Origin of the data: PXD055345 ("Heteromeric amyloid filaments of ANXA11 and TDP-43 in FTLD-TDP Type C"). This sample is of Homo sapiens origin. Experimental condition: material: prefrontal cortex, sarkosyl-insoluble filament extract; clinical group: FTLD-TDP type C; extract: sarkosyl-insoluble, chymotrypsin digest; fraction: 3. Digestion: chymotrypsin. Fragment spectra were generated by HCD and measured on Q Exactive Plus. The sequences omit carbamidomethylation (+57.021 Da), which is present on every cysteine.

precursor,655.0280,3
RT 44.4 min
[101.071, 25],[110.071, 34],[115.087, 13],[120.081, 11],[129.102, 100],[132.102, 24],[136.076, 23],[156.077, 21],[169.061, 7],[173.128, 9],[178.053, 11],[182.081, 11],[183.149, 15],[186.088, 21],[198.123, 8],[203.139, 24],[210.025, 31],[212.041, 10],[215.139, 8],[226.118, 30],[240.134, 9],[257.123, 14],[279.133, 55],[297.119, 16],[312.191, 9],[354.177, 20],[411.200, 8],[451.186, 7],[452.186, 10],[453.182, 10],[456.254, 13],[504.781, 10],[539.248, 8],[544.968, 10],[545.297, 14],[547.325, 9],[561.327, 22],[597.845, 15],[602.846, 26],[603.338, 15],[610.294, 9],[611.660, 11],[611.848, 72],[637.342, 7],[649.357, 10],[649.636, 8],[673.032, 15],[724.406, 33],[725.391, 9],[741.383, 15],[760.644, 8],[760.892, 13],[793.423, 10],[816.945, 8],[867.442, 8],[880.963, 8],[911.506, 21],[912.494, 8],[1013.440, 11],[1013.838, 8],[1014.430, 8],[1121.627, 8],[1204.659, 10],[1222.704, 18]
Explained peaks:
- immonium Q, 101.071
- y1, 132.102
- y2, 203.139
- internal GQA, 257.123
- internal PIT, 312.191
- internal PQQ, 354.177
- internal PQQG, 411.200
- b8²⁺, 456.254
- b9²⁺, 504.781
- b10²⁺, 561.327
- b11-H2O²⁺, 602.846
- b11-NH3²⁺, 603.338
- internal PQQGQA, 610.294
- b11²⁺, 611.848
- parent-NH3³⁺, 649.357
- b13²⁺, 724.406
- y7, 741.383
- b15²⁺, 816.945
- b16²⁺, 880.963
- b8, 911.506
- b10, 1121.627
- b11-H2O, 1204.659
- b11, 1222.704
Possible identities: {"RLKEQGQAPITPQQGQAL": "90%"}
Mods: none
Formula: C84H143N27O27
Theoretical neutral mass: 1962.0647 Da
Mass error: -1.3 ppm
Share of listed intensity explained: 39%
Cleavages seen: 8 of 17
Protein's organism: Homo sapiens
Cleavage: one end was not made by the enzyme
Residues the ladder does not order: R1-A8, P12-Q13, Q14-G15